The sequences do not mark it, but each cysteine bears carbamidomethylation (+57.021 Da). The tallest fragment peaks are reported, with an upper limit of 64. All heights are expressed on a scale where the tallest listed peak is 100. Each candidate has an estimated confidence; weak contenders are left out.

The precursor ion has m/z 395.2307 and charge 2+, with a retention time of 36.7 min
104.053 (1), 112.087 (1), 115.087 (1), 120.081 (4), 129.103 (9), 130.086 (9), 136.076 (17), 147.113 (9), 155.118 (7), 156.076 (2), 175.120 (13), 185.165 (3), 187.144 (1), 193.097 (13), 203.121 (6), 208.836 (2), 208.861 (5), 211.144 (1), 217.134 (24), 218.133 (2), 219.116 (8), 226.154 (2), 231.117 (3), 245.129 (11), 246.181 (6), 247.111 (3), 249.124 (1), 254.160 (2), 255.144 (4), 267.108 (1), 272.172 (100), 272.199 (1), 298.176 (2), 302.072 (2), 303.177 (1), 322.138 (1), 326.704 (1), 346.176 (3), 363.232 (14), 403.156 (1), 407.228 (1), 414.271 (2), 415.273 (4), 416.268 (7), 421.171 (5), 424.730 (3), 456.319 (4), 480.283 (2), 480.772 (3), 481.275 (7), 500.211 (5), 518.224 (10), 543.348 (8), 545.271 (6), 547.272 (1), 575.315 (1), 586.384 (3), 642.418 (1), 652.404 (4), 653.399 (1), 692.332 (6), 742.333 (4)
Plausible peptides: {"M[Oxidation]VSPIVK": "good, 90%"}
Mods: oxidation on M1 | Formula: C35H64N8O10S | Error: +0.3 ppm | Explained intensity: 20% | Backbone bonds with an ion: 5 of 6 | Species: Liquorilactobacillus hordei | Precursor neutral mass: 788.447 Da | Order taken from the database: P4-I5
Assigned peaks: p-CH4SO++ = 363.23; y1-NH3 = 130.09; y1-H2O = 129.10; y1 = 147.11; a2 = 219.12; y5 = 543.35; y2 = 246.18; y4 = 456.32; b2 = 247.11; b5-CH4SO = 480.28; y6 = 642.42; M immonium = 104.05

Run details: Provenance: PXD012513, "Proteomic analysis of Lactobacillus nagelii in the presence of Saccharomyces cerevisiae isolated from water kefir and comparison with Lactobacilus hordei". Sample conditions: organism: Liquorilactobacillus hordei; strain: TMW 1.1822; material: whole culture cells; treatment: none (single culture); time: 10 hour; medium: water kefir medium. Digestion: trypsin. Instrument: Q Exactive HF, HCD.